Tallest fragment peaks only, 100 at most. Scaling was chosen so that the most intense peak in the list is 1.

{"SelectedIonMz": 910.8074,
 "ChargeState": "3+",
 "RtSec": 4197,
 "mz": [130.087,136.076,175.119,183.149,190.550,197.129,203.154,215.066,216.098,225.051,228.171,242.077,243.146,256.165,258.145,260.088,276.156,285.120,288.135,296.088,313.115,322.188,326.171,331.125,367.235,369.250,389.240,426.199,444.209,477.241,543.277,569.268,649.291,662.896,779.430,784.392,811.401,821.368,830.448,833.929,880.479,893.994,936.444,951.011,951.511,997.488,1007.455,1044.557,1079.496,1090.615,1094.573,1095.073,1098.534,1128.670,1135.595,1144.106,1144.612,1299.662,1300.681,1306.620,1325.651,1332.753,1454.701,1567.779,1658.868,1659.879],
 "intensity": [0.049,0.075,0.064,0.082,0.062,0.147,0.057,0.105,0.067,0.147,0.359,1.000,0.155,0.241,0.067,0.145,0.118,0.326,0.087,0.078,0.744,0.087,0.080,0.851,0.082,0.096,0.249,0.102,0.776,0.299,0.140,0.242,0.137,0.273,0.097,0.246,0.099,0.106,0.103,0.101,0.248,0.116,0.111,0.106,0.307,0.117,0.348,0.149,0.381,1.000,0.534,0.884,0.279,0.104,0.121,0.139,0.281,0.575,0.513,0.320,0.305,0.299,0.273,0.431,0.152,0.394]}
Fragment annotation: 276.16 -> y2 +EK; 389.24 -> y3 +L; 779.43 -> y6 +NYI; 880.48 -> y7 +T; 1090.62 -> y9 +PI; 1332.75 -> y12 +GGK; 1658.87 -> y15 +PND; 893.99 -> y16++ +K; 951.01 -> y17++ +N; 1094.57 -> y19++ +TW; 1144.11 -> y20++ +V; 260.09 -> b2 +[+57.0215]-DS; 331.13 -> b3 +A; 444.21 -> b4 +L; 543.28 -> b5 +V; 130.09 -> y1-NH3; 258.15 -> y2-H2O; 1135.60 -> y20-NH3++; 242.08 -> b2-H2O; 313.12 -> b3-H2O; 426.20 -> b4-H2O; 216.10 -> int TN; 243.15 -> int NK; 288.14 -> int TW; 569.27 -> int PNDGGK; 136.08 -> imm Y; 1095.07 -> y19++ M+1; 1144.61 -> y20++ M+1
Interpretation: [+57.0215]-DSALVTWNKPNDGGKPITNYILEK
ID confidence: likely
Lower-ranked matches: none close
Observed mass: 2729.400 Da

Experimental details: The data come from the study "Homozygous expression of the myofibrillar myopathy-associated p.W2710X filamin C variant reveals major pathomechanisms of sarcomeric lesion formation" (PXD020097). Source organism: Mus musculus. Sample conditions: material: soleus muscle fiber sarcoplasm, laser-microdissected; extract: tryptic digest. Proteolysis: trypsin. MS instrument: Q Exactive.